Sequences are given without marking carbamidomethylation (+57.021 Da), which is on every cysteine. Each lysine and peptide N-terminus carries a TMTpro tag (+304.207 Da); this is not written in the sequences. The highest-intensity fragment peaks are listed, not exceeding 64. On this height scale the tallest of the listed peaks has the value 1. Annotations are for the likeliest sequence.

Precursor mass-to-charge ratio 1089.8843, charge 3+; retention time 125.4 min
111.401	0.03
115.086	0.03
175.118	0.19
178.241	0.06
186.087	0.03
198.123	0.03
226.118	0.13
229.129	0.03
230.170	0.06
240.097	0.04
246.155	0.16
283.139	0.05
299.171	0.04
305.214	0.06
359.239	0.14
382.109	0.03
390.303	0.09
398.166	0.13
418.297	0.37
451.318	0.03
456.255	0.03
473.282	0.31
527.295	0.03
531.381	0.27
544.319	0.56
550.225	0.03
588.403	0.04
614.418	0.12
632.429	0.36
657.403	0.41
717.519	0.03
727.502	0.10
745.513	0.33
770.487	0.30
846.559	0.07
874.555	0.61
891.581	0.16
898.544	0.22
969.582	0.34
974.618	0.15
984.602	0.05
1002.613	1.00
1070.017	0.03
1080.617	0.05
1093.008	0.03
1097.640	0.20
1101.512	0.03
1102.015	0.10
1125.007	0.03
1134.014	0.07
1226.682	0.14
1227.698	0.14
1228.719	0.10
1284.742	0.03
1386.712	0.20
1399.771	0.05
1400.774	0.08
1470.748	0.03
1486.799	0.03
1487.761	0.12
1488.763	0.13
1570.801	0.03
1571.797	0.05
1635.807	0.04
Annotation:
1002.613: b6
874.555: b5
544.319: y5
657.403: y6
418.297: b1
632.429: b3
969.582: y9
745.513: b4
473.282: y4
770.487: y7
531.381: b2
898.544: y8
1386.712: y12
1097.640: y10
175.118: y1
246.155: y2
974.618: a6
359.239: y3
1226.682: y11
1488.763: y13 isotope
226.118: int(QP)
398.166: int(PQGD)
614.418: b3-H2O
1487.761: y13
727.502: b4-H2O
390.303: a1
1400.774: b10 isotope
846.559: a5
305.214: tag ion
984.602: b6-H2O
1399.771: b10
1571.797: y14-CH4SO isotope
283.139: int(PQG)
1080.617: y10-NH3
299.171: int(LAN)
198.123: int(QP-CO)
1486.799: b11
1125.007: y20-NH3^2
229.129: y2-NH3
1570.801: y14-CH4SO
717.519: a4
186.087: int(QG)
456.255: y4-NH3
1284.742: b9
382.109: int(SM[+15.9949]M[+15.9949])
527.295: y5-NH3
Best match: LLTLEQPQGDSM[+15.9949]M[+15.9949]TCEQAQLLANLAR, 99%
Mods: oxidation on M12 and oxidation on M13
Chemical formula: C130[13C]7H232N36[15N]2O47S3
Precursor mass error: +1.3 ppm
Cleavages seen: 22 of 25
Organism: Homo sapiens
Measured neutral mass: 3266.631 Da

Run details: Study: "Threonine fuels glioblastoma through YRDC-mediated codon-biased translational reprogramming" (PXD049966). In terms of species, the sample is from Homo sapiens. Experimental condition: strain: GSC456; material: glioblastoma stem cells; health: glioblastoma; fraction: 04. Protease: trypsin. Spectra from Orbitrap Fusion Lumos, fragmentation method HCD.